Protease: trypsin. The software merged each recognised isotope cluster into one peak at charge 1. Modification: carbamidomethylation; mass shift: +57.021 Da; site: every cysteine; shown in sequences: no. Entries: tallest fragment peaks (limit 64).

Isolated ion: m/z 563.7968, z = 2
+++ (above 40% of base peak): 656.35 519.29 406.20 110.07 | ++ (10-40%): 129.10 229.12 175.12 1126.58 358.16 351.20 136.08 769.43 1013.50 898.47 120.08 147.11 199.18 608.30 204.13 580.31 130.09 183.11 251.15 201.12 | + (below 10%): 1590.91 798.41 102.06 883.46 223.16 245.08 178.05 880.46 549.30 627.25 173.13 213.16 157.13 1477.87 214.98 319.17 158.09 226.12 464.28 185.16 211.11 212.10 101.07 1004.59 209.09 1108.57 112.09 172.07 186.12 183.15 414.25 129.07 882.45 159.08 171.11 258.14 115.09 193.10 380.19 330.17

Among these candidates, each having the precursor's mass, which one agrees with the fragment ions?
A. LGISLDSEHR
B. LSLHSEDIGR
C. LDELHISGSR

Best fit: C
Totals of matched b and y ions: 3 for A, 3 for B and 11 for C.

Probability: 99%
Peak labels: y1+ (175.12); y3+ (319.17); y4+ (406.20); y5+ (519.29); y6+ (656.35); y7+ (769.43); y8+ (898.47); y9+ (1013.50); b2+ (229.12); b3+ (358.16); b5+ (608.30); y1-NH3+ (158.09); y8-H2O+ (880.46); b2-H2O+ (211.11); a2+ (201.12); a3+ (330.17); a5+ (580.31); parent+ (1126.58); int. LH-CO (223.16); int. DE (245.08); int. LH (251.15); int. ISG (258.14); int. ELH (380.19); Imm-E (102.06); Imm-H (110.07); Imm-R-NH3 (112.09)